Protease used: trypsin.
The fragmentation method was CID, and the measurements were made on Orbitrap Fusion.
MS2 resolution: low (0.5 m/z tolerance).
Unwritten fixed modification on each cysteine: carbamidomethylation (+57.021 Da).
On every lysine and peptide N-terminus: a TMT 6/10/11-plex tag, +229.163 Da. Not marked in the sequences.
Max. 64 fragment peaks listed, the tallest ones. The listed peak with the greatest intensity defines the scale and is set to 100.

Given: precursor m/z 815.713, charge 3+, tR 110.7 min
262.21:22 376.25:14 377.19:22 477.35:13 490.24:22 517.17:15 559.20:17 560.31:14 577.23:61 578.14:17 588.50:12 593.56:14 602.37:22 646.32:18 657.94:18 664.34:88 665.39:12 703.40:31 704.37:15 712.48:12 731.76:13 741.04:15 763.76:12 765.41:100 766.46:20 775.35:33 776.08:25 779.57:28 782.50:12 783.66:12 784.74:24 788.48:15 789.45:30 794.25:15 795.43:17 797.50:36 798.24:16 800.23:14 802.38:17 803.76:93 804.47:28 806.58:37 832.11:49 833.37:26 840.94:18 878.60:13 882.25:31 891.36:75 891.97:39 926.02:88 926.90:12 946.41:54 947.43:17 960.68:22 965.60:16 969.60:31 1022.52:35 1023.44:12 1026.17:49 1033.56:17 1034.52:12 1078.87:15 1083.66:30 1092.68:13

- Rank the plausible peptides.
  * NSEGSELSCTEGSLTSSLDSR | 0.99

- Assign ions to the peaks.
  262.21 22 y2
376.25 14 ?
377.19 22 y3
477.35 13 ?
490.24 22 y4
517.17 15 ?
559.20 17 ?
560.31 14 ?
577.23 61 y5
578.14 17 y5 isotope
588.50 12 ?
593.56 14 ?
602.37 22 ?
646.32 18 y6-H2O
657.94 18 ?
664.34 88 y6
665.39 12 y6 isotope
703.40 31 b11-H2O^2+
704.37 15 ?
712.48 12 b11^2+
731.76 13 ?
741.04 15 b12^2+
763.76 12 ?
765.41 100 y7
766.46 20 y7 isotope
775.35 33 b13-H2O^2+
776.08 25 ?
779.57 28 ?
782.50 12 ?
783.66 12 ?
784.74 24 ?
788.48 15 ?
789.45 30 ?
794.25 15 ?
795.43 17 ?
797.50 36 ?
798.24 16 ?
800.23 14 ?
802.38 17 ?
803.76 93 ?
804.47 28 ?
806.58 37 ?
832.11 49 b14-H2O^2+
833.37 26 b6
840.94 18 b14^2+
878.60 13 y8
882.25 31 ?
891.36 75 b15^2+
891.97 39 ?
926.02 88 b16-H2O^2+
926.90 12 ?
946.41 54 b7
947.43 17 ?
960.68 22 ?
965.60 16 y9
969.60 31 b17-H2O^2+
1022.52 35 y10
1023.44 12 y10 isotope
1026.17 49 b18-H2O^2+
1033.56 17 b8
1034.52 12 b8 isotope
1078.87 15 ?
1083.66 30 b19-H2O^2+
1092.68 13 b19^2+

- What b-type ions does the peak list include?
  b6, b7, b8, b11, b12, b14, b15 and b19.

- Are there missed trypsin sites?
  No, none.

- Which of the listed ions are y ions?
  y2, y3, y4, y5, y6, y7, y8, y9 and y10.